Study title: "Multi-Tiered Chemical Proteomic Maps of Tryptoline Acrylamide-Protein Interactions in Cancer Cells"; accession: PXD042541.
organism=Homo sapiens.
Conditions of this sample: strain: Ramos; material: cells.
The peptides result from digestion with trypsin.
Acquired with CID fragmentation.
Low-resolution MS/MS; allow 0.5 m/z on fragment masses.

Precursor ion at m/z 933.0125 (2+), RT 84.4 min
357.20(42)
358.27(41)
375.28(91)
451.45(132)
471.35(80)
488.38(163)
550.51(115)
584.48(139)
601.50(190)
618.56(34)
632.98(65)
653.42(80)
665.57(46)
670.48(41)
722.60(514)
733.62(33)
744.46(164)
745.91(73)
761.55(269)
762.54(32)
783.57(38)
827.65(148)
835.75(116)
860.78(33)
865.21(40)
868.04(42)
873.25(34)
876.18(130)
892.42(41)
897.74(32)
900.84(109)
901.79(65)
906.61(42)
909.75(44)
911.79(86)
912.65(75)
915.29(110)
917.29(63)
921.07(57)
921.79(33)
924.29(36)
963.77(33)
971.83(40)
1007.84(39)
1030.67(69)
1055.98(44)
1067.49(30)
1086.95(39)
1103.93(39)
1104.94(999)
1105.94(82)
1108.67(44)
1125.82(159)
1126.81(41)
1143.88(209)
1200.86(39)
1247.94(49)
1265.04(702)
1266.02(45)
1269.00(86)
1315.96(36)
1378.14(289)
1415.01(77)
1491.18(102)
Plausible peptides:
  NPYLIC[+57.0215]PATIGDVK[+304.2071] (confident, 99%)
Modified residues: carbamidomethylation on C6 and a TMTpro tag on K14 | Elemental formula: C78[13C]7H138N18[15N]2O24S | Calculated monoisotopic mass: 1864.0089 Da | Error: +0.8 ppm | Share of listed intensity explained: 79% | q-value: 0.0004 | Neutral mass: 1864.010 Da
Assigned peaks:
451.45  y(1)
550.51  y(2)
665.57  y(3)
722.60  y(4)
835.75  y(5)
1007.84  y(7)
1104.94  y(8)
1265.04  y(9)
632.98  y(9)(2+)
1378.14  y(10)
1491.18  y(11)
827.65  y(12)(2+)
876.18  y(13)(2+)
375.28  b(3)
488.38  b(4)
601.50  b(5)
761.55  b(6)
1030.67  b(9)
1143.88  b(10)
1200.86  b(11)
1315.96  b(12)
1415.01  b(13)
1086.95  y(8)-18
1247.94  y(9)-17
357.20  b(3)-18
471.35  b(4)-17
584.48  b(5)-17
744.46  b(6)-17
911.79  b(8)-18
1125.82  b(10)-18
733.62  a(6)
924.29  prec-18(2+)
762.54  b(6) isotope
1105.94  y(8) isotope
1266.02  y(9) isotope